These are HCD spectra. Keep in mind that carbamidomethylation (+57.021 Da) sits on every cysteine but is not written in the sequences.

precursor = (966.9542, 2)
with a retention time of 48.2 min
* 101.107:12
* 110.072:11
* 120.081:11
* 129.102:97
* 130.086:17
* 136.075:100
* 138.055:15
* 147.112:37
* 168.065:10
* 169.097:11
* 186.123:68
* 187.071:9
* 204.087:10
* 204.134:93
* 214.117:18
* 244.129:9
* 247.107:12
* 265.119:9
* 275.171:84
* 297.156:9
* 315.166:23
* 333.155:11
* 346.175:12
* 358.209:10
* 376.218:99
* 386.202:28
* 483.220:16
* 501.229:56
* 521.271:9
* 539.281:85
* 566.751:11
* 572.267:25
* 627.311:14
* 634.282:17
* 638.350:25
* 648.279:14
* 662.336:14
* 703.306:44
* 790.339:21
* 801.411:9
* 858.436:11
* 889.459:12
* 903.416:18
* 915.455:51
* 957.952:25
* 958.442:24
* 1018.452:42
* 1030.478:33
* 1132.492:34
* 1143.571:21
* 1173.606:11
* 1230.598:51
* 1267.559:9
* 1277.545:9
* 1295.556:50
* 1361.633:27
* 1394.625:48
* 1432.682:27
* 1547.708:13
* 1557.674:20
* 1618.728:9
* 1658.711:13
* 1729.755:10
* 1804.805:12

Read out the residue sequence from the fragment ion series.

Precursor neutral mass is 1931.894 Da (m/z 966.9542, charge state 2+).

y series, read from the C-terminus, starting from water plus a proton (19.018):
y1 147.112: +128.094 = K
y2 204.134: +57.022 = G
y3 275.171: +71.037 = A
y4 376.218: +101.047 = T
y5 539.281: +163.063 = Y
y6 638.350: +99.069 = V
y7 801.411: +163.061 = Y
y8 858.436: +57.025 = G
y9 915.455: +57.019 = G
y10 1030.478: +115.023 = D
y11 1143.571: +113.093 = L/I
y12 1230.598: +87.027 = S
y13 1361.633: +131.035 = M
y14 1432.682: +71.049 = A
y15 1547.708: +115.026 = D
y16 1618.728: +71.020 = A
y 1804.805: +186.077 = a gap consistent with W, or A + D, or E + G
The gap from the last y ion to the whole peptide (MH+) is 128.10, which corresponds to K

b ladder as read from the N-terminus, with a proton (1.007) as the base:
b2 186.123: +185.116 = a gap consistent with G + K
b3 315.166: +129.043 = E
b4 386.202: +71.036 = A
b5 501.229: +115.027 = D
b6 572.267: +71.038 = A
b7 703.306: +131.039 = M
b8 790.339: +87.033 = S
b9 903.416: +113.077 = L/I
b10 1018.452: +115.036 = D
b 1132.492: +114.040 = tentatively N, or G + G
b 1295.556: +163.064 = Y
b 1394.625: +99.069 = V
b 1557.674: +163.049 = Y
b 1729.755: +172.081 = a gap consistent with A + T
Remaining mass between the last b ion and MH+ - H2O: 185.14 = a gap consistent with G + K

Across the two ladders, b 186.123 to the complement of y 1804.805: 57.02 = G

With a calculated mass of 1931.893 Da, KGEADAMSLDGGYVYTAGK is the matched peptide. The mass differences alone cannot distinguish L from I.

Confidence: confident, 99%
Labelled peaks:
| m/z | ion |
|---|---|
| 136.075 | imm Y |
| 376.218 | y4 |
| 129.102 | y1-H2O |
| 204.134 | y2 |
| 539.281 | y5 |
| 275.171 | y3 |
| 186.123 | b2 |
| 501.229 | b5 |
| 1230.598 | y12 |
| 915.455 | y9 |
| 1295.556 | b13 |
| 1394.625 | b14 |
| 703.306 | b7 |
| 1018.452 | b10 |
| 147.112 | y1 |
| 1132.492 | b12 |
| 1030.478 | y10 |
| 386.202 | b4 |
| 1361.633 | y13 |
| 1432.682 | y14 |
| 638.350 | y6 |
| 957.952 | parent-H2O²⁺ |
| 572.267 | b6 |
| 958.442 | parent-NH3²⁺ |
| 315.166 | b3 |
| 790.339 | b8 |
| 1143.571 | y11 |
| 1557.674 | b15 |
| 903.416 | b9 |
| 130.086 | y1-NH3 |
| 483.220 | b5-H2O |
| 648.279 | b13²⁺ |
| 1547.708 | y15 |
| 247.107 | internal YT-H2O |
| 1804.805 | y18 |
| 101.107 | a1 |
| 169.097 | b2-NH3 |
| 566.751 | b12²⁺ |
| 858.436 | y8 |
| 1729.755 | b17 |
| 358.209 | y4-H2O |
| 187.071 | internal GE |
| 521.271 | y5-H2O |
| 801.411 | y7 |
| 1618.728 | y16 |
| 297.156 | b3-H2O |
| 265.119 | internal YT |
| 1267.559 | a13 |
| 1277.545 | b13-H2O |